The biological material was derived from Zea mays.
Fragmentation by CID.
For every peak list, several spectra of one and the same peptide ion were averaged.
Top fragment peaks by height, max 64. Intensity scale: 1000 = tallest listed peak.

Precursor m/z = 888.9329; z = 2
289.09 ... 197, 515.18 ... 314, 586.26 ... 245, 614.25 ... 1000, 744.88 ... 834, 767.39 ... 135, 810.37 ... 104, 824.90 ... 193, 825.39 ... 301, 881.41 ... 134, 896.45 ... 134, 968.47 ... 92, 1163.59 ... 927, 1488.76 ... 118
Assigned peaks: {"y7": 767.39, "y8 +E": 896.45, "y11 +PVA": 1163.59, "y14 +PEV": 1488.76, "y14²⁺": 744.88, "y15²⁺ +C(cam)": 824.90, "b3 +AGC(cam)": 289.09, "b5 +PE": 515.18, "b6 +V": 614.25, "b8 +PV": 810.37, "b9 +A": 881.41, "a6": 586.26, "y15²⁺ 13C": 825.39}
Interpretation: AGC(cam)PEVPVAEGSHEPLK
Probability correct: 90%
Formula: C76H121N21O26S; Theoretical neutral mass: 1775.8512 Da; Intensity explained: 98%; Order not shown by the fragments: A1-G2, P4-E5, P7-V8, G11-K17